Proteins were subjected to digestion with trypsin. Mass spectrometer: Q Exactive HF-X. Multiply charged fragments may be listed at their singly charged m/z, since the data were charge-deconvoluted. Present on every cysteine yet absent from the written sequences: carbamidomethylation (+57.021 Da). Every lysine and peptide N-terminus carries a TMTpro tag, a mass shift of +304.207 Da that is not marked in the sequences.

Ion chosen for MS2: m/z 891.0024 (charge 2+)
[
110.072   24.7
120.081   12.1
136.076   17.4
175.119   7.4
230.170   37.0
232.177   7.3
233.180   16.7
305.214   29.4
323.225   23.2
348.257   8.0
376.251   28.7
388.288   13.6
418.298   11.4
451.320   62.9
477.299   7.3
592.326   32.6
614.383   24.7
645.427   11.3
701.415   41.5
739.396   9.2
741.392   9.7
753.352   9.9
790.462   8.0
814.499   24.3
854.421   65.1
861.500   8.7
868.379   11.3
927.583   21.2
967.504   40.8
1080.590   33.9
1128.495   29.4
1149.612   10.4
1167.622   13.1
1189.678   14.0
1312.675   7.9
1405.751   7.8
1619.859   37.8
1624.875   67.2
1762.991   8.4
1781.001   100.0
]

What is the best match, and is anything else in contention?
ATDFDILSYK
ID confidence: secure

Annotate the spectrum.
451.320 is y1+; 614.383 is y2+; 701.415 is y3+; 814.499 is y4+; 927.583 is y5+; 1189.678 is y7+; 1405.751 is y9+; 376.251 is b1+; 477.299 is b2+; 592.326 is b3+; 739.396 is b4+; 854.421 is b5+; 967.504 is b6+; 1080.590 is b7+; 1167.622 is b8+; 1149.612 is b8-H2O+; 1312.675 is b9-H2O+; 348.257 is a1+; 1781.001 is p+; 120.081 is imm(F); 136.076 is imm(Y); 305.214 is tag ion

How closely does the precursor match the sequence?
Using the theoretical m/z of 891.0025, one obtains an error of -0.1 ppm.